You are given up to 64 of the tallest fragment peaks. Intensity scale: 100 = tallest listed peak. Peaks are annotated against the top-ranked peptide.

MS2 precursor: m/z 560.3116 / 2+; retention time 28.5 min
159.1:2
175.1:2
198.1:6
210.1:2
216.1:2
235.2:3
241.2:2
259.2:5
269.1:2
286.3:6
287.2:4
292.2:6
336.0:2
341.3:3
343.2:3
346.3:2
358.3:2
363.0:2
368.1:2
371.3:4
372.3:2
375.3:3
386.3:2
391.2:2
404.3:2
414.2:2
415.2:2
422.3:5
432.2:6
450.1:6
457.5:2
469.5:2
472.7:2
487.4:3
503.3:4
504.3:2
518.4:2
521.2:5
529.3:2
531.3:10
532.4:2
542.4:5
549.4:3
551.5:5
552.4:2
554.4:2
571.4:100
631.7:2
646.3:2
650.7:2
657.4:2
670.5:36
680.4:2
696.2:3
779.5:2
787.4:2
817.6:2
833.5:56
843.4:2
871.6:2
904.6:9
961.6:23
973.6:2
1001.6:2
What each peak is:
| m/z | ion |
|---|---|
| 175.1 | y1 |
| 375.3 | y3 |
| 571.4 | y5 |
| 286.3 | y5^2+ |
| 670.5 | y6 |
| 833.5 | y7 |
| 904.6 | y8 |
| 961.6 | y9 |
| 287.2 | b4 |
| 549.4 | b6 |
| 646.3 | b7 |
| 554.4 | y5-17 |
| 198.1 | b3-18 |
| 269.1 | b4-18 |
| 432.2 | b5-18 |
| 531.3 | b6-18 |
| 259.2 | a4 |
| 422.3 | a5 |
| 551.5 | prec-18^2+ |
| 532.4 | b6-18 iso1 |
Peptide matches:
#1 GTGAYVPVTVR (prob. 0.99)
Modifications: none | Elemental formula: C50H82N14O15 | Theoretical neutral mass: 1118.6084 Da | Error: +0.2 ppm | Explained intensity: 73% | Bond coverage: 8 of 10 | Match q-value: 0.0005 | Residues the ladder does not order: G1-T2, T9-V10

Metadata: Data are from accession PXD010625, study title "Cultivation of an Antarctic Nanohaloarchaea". The sample: run type: fraction series; organism: Candidatus Nanohaloarchaeum antarcticus with Halorubrum lacusprofundi (enrichment co-culture); material: cells (whole cell protein extract); extract: SDS-PAGE gel slice, in-gel trypsin digest; fraction: gel slice 175-315 kDa. Proteins were subjected to digestion with trypsin. Spectra from Orbitrap Fusion Lumos. The fragment scans are low resolution (about ±0.5 m/z).